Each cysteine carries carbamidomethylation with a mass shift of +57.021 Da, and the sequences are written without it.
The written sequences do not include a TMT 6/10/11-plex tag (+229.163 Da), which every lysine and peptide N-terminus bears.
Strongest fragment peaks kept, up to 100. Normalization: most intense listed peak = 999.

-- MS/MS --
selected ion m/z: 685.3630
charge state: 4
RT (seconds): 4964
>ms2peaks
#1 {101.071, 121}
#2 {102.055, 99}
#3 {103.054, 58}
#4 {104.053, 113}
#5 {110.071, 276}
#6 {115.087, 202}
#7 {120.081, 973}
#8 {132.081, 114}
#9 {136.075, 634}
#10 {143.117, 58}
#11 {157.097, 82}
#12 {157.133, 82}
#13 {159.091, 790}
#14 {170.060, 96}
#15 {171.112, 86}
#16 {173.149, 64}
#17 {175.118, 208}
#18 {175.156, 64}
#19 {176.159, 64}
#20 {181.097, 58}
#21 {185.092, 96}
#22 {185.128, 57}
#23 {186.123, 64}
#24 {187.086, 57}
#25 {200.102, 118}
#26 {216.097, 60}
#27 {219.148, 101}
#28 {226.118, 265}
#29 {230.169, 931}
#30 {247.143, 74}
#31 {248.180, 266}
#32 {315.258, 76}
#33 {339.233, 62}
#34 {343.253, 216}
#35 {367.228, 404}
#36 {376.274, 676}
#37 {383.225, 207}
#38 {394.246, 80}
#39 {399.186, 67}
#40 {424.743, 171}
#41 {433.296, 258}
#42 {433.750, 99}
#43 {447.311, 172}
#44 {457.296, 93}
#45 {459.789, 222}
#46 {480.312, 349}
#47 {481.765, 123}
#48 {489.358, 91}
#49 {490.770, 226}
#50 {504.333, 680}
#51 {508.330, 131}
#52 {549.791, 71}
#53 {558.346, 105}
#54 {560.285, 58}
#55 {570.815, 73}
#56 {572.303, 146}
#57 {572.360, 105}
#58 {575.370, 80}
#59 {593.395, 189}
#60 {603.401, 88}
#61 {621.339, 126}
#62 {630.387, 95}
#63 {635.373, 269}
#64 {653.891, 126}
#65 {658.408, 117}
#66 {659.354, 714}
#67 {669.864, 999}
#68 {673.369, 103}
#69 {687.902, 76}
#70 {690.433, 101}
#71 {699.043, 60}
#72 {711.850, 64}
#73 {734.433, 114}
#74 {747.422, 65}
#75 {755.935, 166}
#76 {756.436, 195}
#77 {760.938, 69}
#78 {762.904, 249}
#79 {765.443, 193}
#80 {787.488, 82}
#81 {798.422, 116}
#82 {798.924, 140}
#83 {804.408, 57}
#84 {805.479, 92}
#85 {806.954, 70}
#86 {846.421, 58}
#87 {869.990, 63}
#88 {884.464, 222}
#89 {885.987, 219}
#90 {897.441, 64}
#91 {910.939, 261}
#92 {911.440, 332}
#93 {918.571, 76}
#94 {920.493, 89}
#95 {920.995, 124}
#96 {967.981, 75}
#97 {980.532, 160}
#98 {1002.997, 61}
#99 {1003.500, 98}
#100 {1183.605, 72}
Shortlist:
- HLLGDTNYAWPTAEIAVMGAK plus a sodium ion in place of a proton (+21.982 Da), site not determined [strong]
From protein: Propionyl-CoA carboxylase beta chain, mitochondrial (Pccb, Q99MN9); Position in protein: 448-468; Taxon: Mus musculus
Fragment assignments:
376.274: y1
447.311: y2
504.333: y3
635.373: y4
805.479: y6
459.789: y7++
570.815: y9++
621.339: y10++
669.864: y11++
762.904: y12++
798.422: y13++
367.228: b1
480.312: b2
593.395: b3
765.443: b5
383.225: b5++
433.750: b6++
980.532: b7
490.770: b7++
572.303: b8++
910.939: b14++
1002.997: b16++
424.743: b6-H2O++
481.765: b7-H2O++
339.233: a1
143.117: internal LG-CO
157.133: internal IA-CO
171.112: internal LG
185.128: internal IA
216.097: internal TN
104.053: immonium M
110.071: immonium H
136.075: immonium Y
159.091: immonium W
230.169: intact tag
798.924: y13++ 13C
911.440: b14++ 13C
1003.500: b16++ 13C

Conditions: Organism(s): Mus musculus. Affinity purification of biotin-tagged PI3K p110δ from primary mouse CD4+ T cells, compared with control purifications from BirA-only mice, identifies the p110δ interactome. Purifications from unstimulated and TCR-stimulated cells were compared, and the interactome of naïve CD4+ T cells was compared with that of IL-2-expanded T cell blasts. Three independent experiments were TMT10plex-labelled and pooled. Recorded for this sample: material: CD4+ T cell blasts; extract: streptavidin affinity purification; mixed: p110δ-AviTag vs control pull-down, unstimulated vs TCR-stimulated. The proteins were cleaved with trypsin. Note that the data were acquired on Q Exactive Plus with HCD fragmentation.